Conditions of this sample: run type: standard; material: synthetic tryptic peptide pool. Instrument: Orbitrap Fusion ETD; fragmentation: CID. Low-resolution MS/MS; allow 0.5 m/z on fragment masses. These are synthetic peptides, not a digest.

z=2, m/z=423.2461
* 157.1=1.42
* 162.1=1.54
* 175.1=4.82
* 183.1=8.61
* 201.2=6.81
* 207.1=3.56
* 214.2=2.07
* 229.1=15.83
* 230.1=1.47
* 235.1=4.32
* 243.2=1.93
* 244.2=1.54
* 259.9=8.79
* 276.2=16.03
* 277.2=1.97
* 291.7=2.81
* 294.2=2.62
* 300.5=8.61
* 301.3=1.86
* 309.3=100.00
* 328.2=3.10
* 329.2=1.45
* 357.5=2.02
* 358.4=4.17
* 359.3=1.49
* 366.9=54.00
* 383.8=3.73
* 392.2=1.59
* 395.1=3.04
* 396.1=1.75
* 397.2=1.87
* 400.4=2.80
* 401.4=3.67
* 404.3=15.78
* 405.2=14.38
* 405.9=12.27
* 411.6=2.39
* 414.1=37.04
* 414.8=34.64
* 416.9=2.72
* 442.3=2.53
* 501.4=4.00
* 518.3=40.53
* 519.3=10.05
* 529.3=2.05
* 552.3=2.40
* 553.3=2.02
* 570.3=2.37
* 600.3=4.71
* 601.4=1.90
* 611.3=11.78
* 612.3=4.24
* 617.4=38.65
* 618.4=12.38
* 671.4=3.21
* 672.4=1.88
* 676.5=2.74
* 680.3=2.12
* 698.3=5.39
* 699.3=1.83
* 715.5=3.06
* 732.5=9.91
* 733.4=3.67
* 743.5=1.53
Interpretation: LDVNKTR (weak); else IDVNKTR (weak)
Measured neutral mass: 844.478 Da
Peak annotations (first sequence): {"y1": 175.1, "a2": 201.2, "b2": 229.1, "y4^2": 259.9, "y2": 276.2, "y5^2": 309.3, "b3": 328.2, "y6^2": 366.9, "y3": 404.3, "p-H2O^2": 414.1, "b4": 442.3, "y4-NH3": 501.4, "y4": 518.3, "y4 M+1": 519.3, "b5-H2O": 552.3, "b5": 570.3, "y5-NH3": 600.3, "y5-NH3 M+1": 601.4, "y5": 617.4, "y5 M+1": 618.4, "b6": 671.4, "y6-NH3": 715.5, "y6": 732.5, "y6 M+1": 733.4}